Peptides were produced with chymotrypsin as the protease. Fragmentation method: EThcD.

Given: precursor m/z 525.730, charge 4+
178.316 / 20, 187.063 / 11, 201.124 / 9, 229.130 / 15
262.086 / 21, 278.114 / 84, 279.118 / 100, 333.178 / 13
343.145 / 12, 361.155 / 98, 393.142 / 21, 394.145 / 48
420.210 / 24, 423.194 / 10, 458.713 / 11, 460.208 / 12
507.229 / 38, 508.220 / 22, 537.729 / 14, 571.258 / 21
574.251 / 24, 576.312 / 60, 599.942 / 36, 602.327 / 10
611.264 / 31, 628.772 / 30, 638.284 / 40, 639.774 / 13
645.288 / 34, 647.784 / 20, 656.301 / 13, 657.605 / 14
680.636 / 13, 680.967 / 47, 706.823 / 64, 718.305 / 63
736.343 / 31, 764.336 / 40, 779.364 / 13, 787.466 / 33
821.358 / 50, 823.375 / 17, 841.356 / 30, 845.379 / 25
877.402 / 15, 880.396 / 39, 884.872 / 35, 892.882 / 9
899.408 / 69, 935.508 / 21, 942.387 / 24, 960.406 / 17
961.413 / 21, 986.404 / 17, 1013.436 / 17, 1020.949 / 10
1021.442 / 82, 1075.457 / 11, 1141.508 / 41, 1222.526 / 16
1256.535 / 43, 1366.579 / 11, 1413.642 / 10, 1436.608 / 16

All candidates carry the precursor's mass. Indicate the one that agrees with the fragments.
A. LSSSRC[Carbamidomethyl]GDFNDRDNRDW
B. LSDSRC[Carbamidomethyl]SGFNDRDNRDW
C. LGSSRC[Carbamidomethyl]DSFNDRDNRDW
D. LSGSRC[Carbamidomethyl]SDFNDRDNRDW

Answer B: LSDSRC[Carbamidomethyl]SGFNDRDNRDW.

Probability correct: 0.99
Labelled peaks:
* 201.124 = b2
* 333.178 = c3
* 420.210 = c4
* 423.194 = z6²⁺
* 460.208 = z3
* 537.729 = z8²⁺
* 571.258 = c10²⁺
* 574.251 = z4
* 576.312 = c5
* 599.942 = c15³⁺
* 611.264 = z9²⁺
* 628.772 = c11²⁺
* 638.284 = c16³⁺
* 639.774 = z10²⁺
* 647.784 = y10²⁺
* 657.605 = z16³⁺
* 706.823 = c12²⁺
* 736.343 = c6
* 764.336 = c13²⁺
* 821.358 = c14²⁺
* 823.375 = c7
* 841.356 = z13²⁺
* 845.379 = z6
* 880.396 = c8
* 884.872 = z14²⁺
* 892.882 = y14²⁺
* 899.408 = c15²⁺
* 942.387 = z15²⁺
* 960.406 = z7
* 961.413 = z7+H
* 1075.457 = z8+H
* 1141.508 = c10
* 1222.526 = z9+H
* 1256.535 = c11
* 1366.579 = z11+H